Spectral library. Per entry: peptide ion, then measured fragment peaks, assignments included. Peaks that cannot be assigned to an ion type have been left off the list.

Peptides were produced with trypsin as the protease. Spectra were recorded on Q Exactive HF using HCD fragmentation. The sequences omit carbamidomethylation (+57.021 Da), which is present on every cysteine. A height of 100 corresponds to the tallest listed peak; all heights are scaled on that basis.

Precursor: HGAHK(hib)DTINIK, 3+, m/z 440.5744
408.193 <100> b_7-H2O^2 | 703.396 <95> y_6 | 403.184 <81> b_4 | 417.198 <78> b_7^2 | 591.830 <71> y_10^2 |
530.763 <63> b_9^2 | 374.241 <62> y_3 | 588.372 <60> y_5 | 473.741 <58> b_8^2 | 375.188 <56> a_4 |
266.124 <51> b_3 | 366.674 <51> b_6^2 | 1060.512 <42> b_9 | 309.160 <35> b_5^2 | 464.734 <32> b_8-H2O^2 |
248.115 <31> b_3-H2O | 260.196 <31> y_2
Confidence: 0.90